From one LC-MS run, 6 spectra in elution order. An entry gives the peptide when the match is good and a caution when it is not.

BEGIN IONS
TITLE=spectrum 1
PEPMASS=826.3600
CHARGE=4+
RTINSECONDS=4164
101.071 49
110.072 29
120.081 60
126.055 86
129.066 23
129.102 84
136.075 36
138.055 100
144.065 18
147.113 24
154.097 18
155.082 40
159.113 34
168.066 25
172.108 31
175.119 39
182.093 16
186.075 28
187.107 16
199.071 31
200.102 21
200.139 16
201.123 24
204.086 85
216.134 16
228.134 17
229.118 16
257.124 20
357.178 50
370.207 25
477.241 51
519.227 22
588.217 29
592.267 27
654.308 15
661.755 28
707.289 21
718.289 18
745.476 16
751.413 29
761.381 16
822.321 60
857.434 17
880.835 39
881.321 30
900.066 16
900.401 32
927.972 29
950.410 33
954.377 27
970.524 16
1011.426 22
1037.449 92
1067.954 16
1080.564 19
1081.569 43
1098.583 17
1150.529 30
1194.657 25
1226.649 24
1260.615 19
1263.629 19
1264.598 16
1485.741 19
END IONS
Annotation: 101.071 -> a1, 120.081 -> imm(F), 172.108 -> a2, 175.119 -> y1, 182.093 -> b2-H2O, 200.102 -> b2, 477.241 -> y5, 519.227 -> y10++, 592.267 -> y6, 707.289 -> y7, 822.321 -> y8, 900.401 -> y25+++, 950.410 -> y9, 1037.449 -> y10, 1067.954 -> b20-H2O++, 1150.529 -> y11
Rank 1: QASSETPGC(+57.02)TDRGN(+0.98)SDDFILISKDDDGSSAR
Conf.: 0.70
Could also be: QASSETPGC(+57.02)TDRGNSDDFILISKDDDGSSAR picked at isotope +1 (0.15); another sequence or form (0.15)

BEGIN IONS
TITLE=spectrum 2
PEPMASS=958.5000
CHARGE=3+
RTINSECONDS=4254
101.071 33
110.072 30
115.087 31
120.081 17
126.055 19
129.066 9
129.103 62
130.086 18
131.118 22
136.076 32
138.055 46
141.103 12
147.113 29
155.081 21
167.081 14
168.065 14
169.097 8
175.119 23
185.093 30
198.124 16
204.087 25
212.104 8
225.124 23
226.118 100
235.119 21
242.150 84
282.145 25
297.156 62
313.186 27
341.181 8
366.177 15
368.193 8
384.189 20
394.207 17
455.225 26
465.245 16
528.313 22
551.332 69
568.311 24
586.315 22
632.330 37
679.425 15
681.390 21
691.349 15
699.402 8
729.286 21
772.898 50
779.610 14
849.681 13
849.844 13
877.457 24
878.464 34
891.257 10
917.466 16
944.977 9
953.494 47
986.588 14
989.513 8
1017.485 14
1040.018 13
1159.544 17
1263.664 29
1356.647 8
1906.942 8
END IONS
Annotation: 101.071 -> imm(Q), 110.072 -> imm(H), 120.081 -> imm(F), 129.103 -> y1-H2O, 130.086 -> y1-NH3, 147.113 -> y1, 225.124 -> b2-NH3, 242.150 -> b2, 297.156 -> internal-QAP, 313.186 -> b3, 368.193 -> internal-APQA, 384.189 -> internal-PQAS, 551.332 -> y5, 679.425 -> y6, 878.464 -> b9-H2O, 944.977 -> y17-H2O++, 986.588 -> y9, 989.513 -> y18++, 1040.018 -> y19++, 1906.942 -> y17
Rank 1: LQAPQASVTAPSEQ(+0.98)TTEFGIHKPHLGK
Conf.: 0.45
Could also be: LQAPQASVTAPSEQTTEFGIHKPHLGK picked at isotope +1 (0.25); LQAPQ(+0.98)ASVTAPSEQTTEFGIHKPHLGK (0.15)

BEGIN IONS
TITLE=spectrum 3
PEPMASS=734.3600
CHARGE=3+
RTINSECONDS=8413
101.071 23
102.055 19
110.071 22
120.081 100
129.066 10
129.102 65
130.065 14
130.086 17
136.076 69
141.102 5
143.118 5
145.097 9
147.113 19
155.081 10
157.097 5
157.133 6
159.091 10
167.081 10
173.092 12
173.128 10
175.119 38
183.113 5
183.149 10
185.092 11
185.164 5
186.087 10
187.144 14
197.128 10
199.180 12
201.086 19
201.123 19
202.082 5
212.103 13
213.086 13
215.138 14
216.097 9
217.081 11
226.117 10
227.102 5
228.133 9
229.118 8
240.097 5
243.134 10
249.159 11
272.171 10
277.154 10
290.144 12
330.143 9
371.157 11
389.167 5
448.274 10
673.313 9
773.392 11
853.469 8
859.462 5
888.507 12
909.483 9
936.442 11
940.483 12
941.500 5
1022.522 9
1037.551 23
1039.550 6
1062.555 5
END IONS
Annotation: 101.071 -> imm(Q), 102.055 -> imm(E), 120.081 -> imm(F), 129.102 -> y1-H2O, 130.086 -> y1-NH3, 136.076 -> imm(Y), 145.097 -> a2, 147.113 -> y1, 155.081 -> b2-H2O, 173.092 -> b2, 371.157 -> b4-H2O, 389.167 -> b4, 448.274 -> y4, 853.469 -> y7, 1037.551 -> y9
Rank 1: ATDTIN(+0.98)SQGQFPSYLETVTK
Conf.: 0.30
Could also be: ATDTINSQGQ(+0.98)FPSYLETVTK (0.30); ATDTINSQ(+0.98)GQFPSYLETVTK (0.25); another sequence or form (0.15)

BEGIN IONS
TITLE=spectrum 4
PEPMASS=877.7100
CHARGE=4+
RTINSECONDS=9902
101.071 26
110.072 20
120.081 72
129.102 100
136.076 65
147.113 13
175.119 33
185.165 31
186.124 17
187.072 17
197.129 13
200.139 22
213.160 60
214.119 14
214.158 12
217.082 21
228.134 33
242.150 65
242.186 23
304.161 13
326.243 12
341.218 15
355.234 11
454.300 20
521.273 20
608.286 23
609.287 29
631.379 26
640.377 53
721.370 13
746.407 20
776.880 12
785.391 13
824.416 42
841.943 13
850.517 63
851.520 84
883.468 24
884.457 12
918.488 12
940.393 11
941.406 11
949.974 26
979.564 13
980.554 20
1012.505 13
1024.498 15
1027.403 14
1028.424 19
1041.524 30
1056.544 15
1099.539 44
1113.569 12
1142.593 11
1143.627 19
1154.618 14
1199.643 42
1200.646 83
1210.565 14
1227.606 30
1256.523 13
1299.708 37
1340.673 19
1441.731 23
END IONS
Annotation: 101.071 -> imm(Q), 110.072 -> imm(H), 175.119 -> y1, 242.186 -> b2, 304.161 -> y2, 355.234 -> internal-LQI, 521.273 -> b9++, 631.379 -> y5, 721.370 -> y12++, 746.407 -> y6, 776.880 -> y13-NH3++, 785.391 -> y13++, 841.943 -> y14++, 883.468 -> y7, 949.974 -> y16++, 1012.505 -> y8, 1024.498 -> b9-NH3, 1041.524 -> b9, 1056.544 -> y18++, 1099.539 -> y9, 1154.618 -> b10, 1210.565 -> y10-NH3, 1227.606 -> y10, 1340.673 -> y11, 1441.731 -> y12
Rank 1: IKLQDSQNNLQINVSELQTLQSEHDTLLER picked at isotope +1
Conf.: 0.90
Theoretical neutral mass: 3505.8013 Da

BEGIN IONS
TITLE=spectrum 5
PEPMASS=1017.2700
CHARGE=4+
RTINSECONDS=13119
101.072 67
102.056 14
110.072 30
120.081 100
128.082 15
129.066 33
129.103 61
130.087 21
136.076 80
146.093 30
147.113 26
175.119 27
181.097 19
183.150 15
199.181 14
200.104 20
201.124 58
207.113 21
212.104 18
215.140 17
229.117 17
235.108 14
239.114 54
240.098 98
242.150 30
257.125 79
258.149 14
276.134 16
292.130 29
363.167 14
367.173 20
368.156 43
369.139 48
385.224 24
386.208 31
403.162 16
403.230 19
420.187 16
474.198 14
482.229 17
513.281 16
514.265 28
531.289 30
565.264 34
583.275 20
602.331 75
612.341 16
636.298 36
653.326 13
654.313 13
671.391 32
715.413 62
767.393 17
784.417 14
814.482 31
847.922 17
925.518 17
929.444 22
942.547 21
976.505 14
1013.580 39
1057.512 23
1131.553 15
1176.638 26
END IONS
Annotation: 101.072 -> a1, 102.056 -> imm(E), 110.072 -> imm(H), 120.081 -> imm(F), 129.103 -> y1-H2O, 130.087 -> y1-NH3, 136.076 -> imm(Y), 147.113 -> y1, 200.104 -> internal-AQ, 207.113 -> internal-YA-CO, 215.140 -> internal-LT, 235.108 -> internal-YA, 239.114 -> b2-H2O, 240.098 -> b2-NH3, 242.150 -> internal-LQ, 257.125 -> b2, 258.149 -> y2-NH3, 276.134 -> internal-QF, 292.130 -> internal-YQ, 363.167 -> internal-QYA, 368.156 -> b3-H2O, 369.139 -> b3-NH3, 386.208 -> y3-NH3, 403.230 -> y3, 420.187 -> internal-QYQ, 482.229 -> b4-NH3, 513.281 -> y4-H2O, 514.265 -> y4-NH3, 531.289 -> y4, 583.275 -> b5-NH3, 602.331 -> y5, 653.326 -> b6-H2O, 654.313 -> b6-NH3, 715.413 -> y6, 767.393 -> b7-NH3, 784.417 -> b7, 814.482 -> y7, 847.922 -> b14-H2O++, 925.518 -> y8-NH3, 929.444 -> b15-H2O++, 942.547 -> y8, 1013.580 -> y9, 1131.553 -> b18-NH3++, 1176.638 -> y10
Rank 1: QQELTALYQMQHLQYQQFLIQQQYAQVLAQQQK picked at isotope +1
Conf.: 0.20
Could also be: QQELTALYQMQHLQYQQFLIQ(+0.98)QQYAQVLAQQQK (0.10); QQELTALYQMQHLQYQQFLIQQ(+0.98)QYAQVLAQQQK (0.10); QQELTALYQ(+0.98)MQHLQYQQFLIQQQYAQVLAQQQK (0.10); another sequence or form (0.50)

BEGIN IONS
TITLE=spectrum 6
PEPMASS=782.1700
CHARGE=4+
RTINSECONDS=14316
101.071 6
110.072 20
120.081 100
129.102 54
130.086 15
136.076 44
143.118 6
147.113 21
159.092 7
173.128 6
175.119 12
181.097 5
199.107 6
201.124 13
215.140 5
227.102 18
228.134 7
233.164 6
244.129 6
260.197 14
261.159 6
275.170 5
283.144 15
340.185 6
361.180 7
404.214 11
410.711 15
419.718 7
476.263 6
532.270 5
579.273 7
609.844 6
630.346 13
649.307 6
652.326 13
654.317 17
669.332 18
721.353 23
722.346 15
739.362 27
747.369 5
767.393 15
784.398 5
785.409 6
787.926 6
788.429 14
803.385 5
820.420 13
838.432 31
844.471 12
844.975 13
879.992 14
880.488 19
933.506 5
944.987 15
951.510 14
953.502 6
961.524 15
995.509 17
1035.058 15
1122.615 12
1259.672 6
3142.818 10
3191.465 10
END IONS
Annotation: 101.071 -> imm(Q), 110.072 -> imm(H), 120.081 -> imm(F), 129.102 -> y1-H2O, 130.086 -> y1-NH3, 136.076 -> imm(Y), 147.113 -> y1, 201.124 -> y2-NH3, 275.170 -> y3, 404.214 -> y4, 532.270 -> y5, 630.346 -> y11++, 669.332 -> y6, 787.926 -> y14++, 844.471 -> y15++, 844.975 -> y15++ M+1, 879.992 -> y16++, 880.488 -> y16++ M+1, 961.524 -> y17++, 1035.058 -> y18++, 1122.615 -> y10, 1259.672 -> y11
Rank 1: (+42.01)-M(+15.99)LGSPVDSVLFYAITTLHNLLLHQEGAK
Conf.: 0.90
Theoretical neutral mass: 3124.6267 Da | Error: +7.7 ppm

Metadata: The sample comes from Homo sapiens. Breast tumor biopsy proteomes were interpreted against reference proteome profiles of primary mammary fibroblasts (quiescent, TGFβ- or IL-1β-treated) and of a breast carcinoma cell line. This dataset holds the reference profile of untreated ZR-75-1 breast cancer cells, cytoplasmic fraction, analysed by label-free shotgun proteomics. Sample conditions: strain: ZR-75-1; material: cultured breast cancer cells; health: breast carcinoma cell line; method: label-free LC-MS/MS, Q Exactive. Enzyme: trypsin. Fragmented by HCD.